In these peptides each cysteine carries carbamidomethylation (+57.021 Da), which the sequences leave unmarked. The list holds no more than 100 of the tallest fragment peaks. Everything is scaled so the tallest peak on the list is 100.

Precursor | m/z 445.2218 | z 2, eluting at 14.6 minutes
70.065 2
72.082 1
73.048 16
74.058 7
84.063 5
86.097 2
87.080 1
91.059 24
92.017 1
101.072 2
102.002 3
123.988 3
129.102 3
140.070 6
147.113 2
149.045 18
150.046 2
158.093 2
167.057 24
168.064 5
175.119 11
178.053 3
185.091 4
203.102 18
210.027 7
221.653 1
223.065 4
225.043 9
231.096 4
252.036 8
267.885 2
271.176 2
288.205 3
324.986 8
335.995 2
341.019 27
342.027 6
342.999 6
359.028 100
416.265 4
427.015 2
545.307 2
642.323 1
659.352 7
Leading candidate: TENEQLR
Reliability: high, 99%
Could also be: n/a
Modifications: none | Elemental formula: C35H60N12O15 | Protein's organism: Streptococcus pneumoniae | Observed mass: 888.429 Da
Assigned peaks:
86.10,imm L/I
101.07,imm Q
158.09,y1-NH3
175.12,y1
203.10,a2
231.10,b2
271.18,y2-NH3
288.21,y2
416.27,y3
545.31,y4
642.32,y5-NH3
659.35,y5

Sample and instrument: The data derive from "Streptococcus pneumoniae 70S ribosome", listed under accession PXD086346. Taxonomy: Streptococcus pneumoniae TIGR4. Conditions of this sample: strain: TIGR4; material: purified 70S ribosome; extract: in-gel trypsin digest, three gel slices. Digestion: trypsin. MS instrument: Q Exactive HF.